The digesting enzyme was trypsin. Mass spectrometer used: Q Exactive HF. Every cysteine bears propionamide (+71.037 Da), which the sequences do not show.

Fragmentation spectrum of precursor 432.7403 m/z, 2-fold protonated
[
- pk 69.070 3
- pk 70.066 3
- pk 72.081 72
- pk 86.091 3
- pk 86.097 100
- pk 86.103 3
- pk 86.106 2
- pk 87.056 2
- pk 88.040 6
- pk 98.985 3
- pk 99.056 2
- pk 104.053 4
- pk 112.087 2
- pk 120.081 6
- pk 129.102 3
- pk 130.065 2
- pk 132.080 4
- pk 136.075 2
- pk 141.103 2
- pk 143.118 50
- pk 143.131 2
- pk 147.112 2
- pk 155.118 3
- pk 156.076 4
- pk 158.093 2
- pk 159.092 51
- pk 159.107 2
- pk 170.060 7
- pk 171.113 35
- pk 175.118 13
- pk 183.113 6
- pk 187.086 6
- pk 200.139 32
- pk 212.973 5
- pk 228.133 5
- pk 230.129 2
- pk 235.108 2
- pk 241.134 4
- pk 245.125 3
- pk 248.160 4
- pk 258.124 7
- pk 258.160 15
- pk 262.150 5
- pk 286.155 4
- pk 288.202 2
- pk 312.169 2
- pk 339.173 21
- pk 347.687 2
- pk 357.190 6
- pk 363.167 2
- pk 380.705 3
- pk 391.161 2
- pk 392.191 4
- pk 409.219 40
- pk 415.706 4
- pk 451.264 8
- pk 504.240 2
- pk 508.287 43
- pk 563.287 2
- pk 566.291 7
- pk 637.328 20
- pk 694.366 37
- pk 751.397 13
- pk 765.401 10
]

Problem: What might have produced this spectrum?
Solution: VAWVFSR [99%]

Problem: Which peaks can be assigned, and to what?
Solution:
72.08 imm(V)
159.09 imm(W)
143.12 a2
508.29 y4
409.22 y3
694.37 y5
171.11 b2
339.17 y5-NH3++
258.16 internal WV-CO
175.12 y1
765.40 y6
258.12 internal AW
120.08 imm(F)
357.19 b3
262.15 y2
286.16 internal WV
392.19 y3-NH3
245.13 y2-NH3
230.13 internal AW-CO
347.69 y5++
158.09 y1-NH3
112.09 imm(R-NH3)
235.11 internal FS

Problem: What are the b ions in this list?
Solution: b2 and b3.